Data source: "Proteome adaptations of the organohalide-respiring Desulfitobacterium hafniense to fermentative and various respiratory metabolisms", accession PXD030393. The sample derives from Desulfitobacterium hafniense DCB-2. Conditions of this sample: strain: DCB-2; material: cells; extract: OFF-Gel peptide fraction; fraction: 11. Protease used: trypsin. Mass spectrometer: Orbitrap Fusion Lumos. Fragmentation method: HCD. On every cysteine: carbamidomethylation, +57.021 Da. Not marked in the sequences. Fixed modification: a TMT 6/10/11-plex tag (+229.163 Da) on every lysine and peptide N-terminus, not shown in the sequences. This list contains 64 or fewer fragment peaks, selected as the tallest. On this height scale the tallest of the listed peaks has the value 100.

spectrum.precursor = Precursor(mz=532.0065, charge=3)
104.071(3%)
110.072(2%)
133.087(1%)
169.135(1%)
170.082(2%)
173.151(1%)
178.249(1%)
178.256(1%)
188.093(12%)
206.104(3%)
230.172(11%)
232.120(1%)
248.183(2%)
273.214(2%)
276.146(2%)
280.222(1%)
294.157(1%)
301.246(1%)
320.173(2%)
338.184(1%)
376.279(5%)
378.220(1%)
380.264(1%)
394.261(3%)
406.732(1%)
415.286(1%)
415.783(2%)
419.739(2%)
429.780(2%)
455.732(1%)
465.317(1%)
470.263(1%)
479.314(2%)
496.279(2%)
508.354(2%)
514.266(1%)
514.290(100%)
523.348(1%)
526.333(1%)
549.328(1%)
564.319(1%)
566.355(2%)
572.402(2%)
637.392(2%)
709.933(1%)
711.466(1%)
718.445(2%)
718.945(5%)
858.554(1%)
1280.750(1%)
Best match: KAEAVAW(kyn)K [tentative, 40%] / something else [tentative, 60%]
Neutral mass: 1592.998 Da
Matched peaks: 230.172 (tag ion); 376.279 (y1); 394.261 (b3^2); 429.780 (b4^2); 637.392 (y3); 566.355 (y2); 479.314 (b5^2); 858.554 (b4); 526.333 (precursor-17^3); 549.328 (y2-17)